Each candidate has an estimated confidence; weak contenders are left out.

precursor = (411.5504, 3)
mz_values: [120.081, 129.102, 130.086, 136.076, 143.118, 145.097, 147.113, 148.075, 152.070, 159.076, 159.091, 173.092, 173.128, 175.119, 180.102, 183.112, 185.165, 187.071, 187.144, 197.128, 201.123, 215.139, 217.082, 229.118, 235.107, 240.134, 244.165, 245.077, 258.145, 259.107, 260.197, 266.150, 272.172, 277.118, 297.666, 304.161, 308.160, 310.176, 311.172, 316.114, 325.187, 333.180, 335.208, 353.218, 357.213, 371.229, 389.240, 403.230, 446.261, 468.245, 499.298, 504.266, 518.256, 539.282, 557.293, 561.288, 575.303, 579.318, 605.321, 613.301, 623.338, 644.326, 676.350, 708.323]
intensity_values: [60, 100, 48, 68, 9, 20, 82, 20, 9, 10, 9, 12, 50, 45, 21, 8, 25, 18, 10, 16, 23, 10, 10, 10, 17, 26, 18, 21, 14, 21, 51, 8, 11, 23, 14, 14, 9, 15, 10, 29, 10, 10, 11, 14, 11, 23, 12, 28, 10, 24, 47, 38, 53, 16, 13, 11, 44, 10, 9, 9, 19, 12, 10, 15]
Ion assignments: 147.11 (y1), 260.20 (y2), 389.24 (y3), 504.27 (y4), 575.30 (y5), 676.35 (y6), 258.15 (b2), 371.23 (b3), 557.29 (b5), 129.10 (y1-H2O), 130.09 (y1-NH3), 240.13 (b2-H2O), 353.22 (b3-H2O), 468.25 (b4-H2O), 539.28 (b5-H2O), 316.11 (internal ADE), 357.21 (internal KLD)
Top hit: EKLDATADEIK
Est. probability: 0.99
PTMs: none
Elemental formula: C52H89N13O21
Calculated monoisotopic mass: 1231.6296 Da
Bonds covered: 8 of 10
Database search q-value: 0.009
Neutral mass: 1231.629 Da

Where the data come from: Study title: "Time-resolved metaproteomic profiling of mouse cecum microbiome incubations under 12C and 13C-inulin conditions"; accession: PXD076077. Digestion enzyme: trypsin. Recorded with HCD fragmentation (instrument: Orbitrap Fusion).